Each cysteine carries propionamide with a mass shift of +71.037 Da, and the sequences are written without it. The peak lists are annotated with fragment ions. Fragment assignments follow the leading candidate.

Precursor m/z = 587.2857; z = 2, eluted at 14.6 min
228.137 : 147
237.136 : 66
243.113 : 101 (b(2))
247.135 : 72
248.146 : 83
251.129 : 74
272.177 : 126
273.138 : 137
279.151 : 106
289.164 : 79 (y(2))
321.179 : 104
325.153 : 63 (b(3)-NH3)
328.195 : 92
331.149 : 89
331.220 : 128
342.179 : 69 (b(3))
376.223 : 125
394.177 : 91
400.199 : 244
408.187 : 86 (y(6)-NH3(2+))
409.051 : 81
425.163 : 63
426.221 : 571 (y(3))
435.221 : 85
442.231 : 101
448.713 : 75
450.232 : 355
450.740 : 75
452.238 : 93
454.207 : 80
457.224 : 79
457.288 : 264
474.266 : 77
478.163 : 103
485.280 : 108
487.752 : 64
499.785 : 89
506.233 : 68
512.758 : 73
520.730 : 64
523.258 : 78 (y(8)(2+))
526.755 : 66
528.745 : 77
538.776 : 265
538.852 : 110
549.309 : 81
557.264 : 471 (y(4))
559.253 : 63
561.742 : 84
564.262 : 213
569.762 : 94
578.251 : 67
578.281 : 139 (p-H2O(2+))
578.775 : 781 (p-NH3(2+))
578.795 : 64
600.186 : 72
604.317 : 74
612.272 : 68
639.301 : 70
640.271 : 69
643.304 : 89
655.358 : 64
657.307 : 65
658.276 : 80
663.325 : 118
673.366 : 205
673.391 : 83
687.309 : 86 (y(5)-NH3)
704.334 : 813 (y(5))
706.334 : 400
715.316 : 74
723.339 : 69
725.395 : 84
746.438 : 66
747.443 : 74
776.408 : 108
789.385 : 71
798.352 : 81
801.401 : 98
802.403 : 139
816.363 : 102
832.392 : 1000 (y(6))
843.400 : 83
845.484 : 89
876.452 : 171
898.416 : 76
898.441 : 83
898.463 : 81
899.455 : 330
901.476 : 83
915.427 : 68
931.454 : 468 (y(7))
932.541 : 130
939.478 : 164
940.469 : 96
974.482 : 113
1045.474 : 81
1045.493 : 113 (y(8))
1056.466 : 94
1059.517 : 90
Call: QNVQFMHNR
Confidence: secure, 99%
Runners-up: -
Modified residues: none
Monoisotopic mass: 1172.5509 Da
Matched intensity: 35%
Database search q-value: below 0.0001
Protein: Ubiquitin carboxyl-terminal hydrolase 9X (USP9X, Q93008)
Residues: 1994-2002
Measured neutral mass: 1172.557 Da
Order taken from the database: N8-R9

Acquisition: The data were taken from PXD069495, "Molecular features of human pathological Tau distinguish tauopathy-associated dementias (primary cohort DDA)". The material is from Homo sapiens. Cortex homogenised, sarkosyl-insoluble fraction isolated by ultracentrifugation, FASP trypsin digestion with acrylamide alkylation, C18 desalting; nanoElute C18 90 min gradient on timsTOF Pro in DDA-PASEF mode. Recorded for this sample: material: cerebral cortex; clinical group: chronic traumatic encephalopathy; extract: sarkosyl-insoluble fraction. The sample was digested using trypsin. Measurements were performed with timsTOF Pro as the instrument.